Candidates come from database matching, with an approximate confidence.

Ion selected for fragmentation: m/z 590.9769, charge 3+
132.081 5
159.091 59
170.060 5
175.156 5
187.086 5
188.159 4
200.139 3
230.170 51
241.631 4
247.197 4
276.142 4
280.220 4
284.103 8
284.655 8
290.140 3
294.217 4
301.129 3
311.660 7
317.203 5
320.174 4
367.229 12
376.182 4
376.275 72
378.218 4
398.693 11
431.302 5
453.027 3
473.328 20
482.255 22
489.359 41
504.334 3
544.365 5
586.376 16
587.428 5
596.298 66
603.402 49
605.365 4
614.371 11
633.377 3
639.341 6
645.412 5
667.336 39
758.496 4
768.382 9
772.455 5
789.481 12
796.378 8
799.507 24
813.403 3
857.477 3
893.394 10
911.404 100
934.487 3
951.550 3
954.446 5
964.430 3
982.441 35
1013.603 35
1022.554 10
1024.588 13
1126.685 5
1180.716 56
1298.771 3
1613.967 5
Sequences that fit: {"[TMT6plex]-HDNAEDAWNLK[TMT6plex]": "99%"}
Mods: a TMT 6/10/11-plex tag on the N-terminus and a TMT 6/10/11-plex tag on K11; Theoretical neutral mass: 1769.9102 Da; Precursor mass error: -0.8 ppm; Bond coverage: 10 of 10; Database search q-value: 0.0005; Organism: Mus musculus; Order taken from the database: none
Fragment matches:
y1: 376.28
y2: 489.36
y3: 603.40
y4: 789.48
b1: 367.23
b2: 482.26
b2^2: 241.63
b3: 596.30
b4: 667.34
b5: 796.38
b5^2: 398.69
b6: 911.40
b7: 982.44
y3-NH3: 586.38
y4-NH3: 772.46
b3-NH3^2: 290.14
b6-H2O: 893.39
b7-H2O: 964.43
a4: 639.34
a5: 768.38
a7: 954.45
int. WN: 301.13
imm. W: 159.09
tag ion: 230.17

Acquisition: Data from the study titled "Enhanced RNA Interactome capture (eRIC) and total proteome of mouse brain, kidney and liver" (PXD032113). Species: Mus musculus. Experimental condition: strain: C57BL/6J; genotype: wild type. Proteolysis was carried out with trypsin. Instrument = Orbitrap Fusion Lumos.